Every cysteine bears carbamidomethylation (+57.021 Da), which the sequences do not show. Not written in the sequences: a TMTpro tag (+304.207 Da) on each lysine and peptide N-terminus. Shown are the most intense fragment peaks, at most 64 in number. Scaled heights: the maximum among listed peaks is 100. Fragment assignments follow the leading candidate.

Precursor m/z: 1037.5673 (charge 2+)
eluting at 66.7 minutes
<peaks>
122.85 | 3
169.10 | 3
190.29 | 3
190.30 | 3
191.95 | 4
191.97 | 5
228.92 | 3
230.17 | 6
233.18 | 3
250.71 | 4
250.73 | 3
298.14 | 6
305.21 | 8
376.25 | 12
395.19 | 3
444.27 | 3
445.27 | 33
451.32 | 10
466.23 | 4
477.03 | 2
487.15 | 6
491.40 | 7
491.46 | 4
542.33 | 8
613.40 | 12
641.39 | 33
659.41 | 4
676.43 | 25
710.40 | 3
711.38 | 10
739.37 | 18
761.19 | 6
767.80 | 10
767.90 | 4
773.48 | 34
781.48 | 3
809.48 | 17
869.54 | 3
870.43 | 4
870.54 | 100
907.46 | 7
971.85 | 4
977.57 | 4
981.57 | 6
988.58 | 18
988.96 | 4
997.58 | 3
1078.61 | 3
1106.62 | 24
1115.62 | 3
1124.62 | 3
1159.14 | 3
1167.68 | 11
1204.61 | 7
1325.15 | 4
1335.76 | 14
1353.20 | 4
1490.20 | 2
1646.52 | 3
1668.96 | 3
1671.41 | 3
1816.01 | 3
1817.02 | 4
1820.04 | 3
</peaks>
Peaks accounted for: 451.32 = y1, 676.43 = y3, 773.48 = y4, 870.54 = y5, 1167.68 = y8, 1335.76 = y10, 376.25 = b1, 739.37 = b4, 907.46 = b6, 659.41 = y3-17, 981.57 = y6-18, 445.27 = b2-98, 542.33 = b3-98, 641.39 = b4-98, 809.48 = b6-98, 977.57 = b8-98, 1106.62 = b9-98, 711.38 = a4, 988.58 = prec-98^2, 169.10 = internal PA, 298.14 = internal PAE, 395.19 = internal PAEP, 466.23 = internal PAPAE, 305.21 = whole tag
What it could be:
- AS(ph)PVPAPAEPPPQK, probability 0.99
Precursor error: +2.1 ppm | Bonds covered: 7 of 13 | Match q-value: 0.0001 | Protein match: Protein piccolo (Pclo, Q9QYX7) | Position in protein: 1072-1085 | Taxon: Mus musculus | Residues whose order the peaks leave open: S2-V4, P5-A6, P7-E9, P12-Q13

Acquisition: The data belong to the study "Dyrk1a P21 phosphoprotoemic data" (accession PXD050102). The biological source of the sample is Mus musculus. Conditions of this sample: material: whole brain; time: postnatal day 21; extract: phosphopeptide immunoaffinity enrichment. Enzyme: trypsin. Instrument and fragmentation method: Orbitrap Fusion, HCD.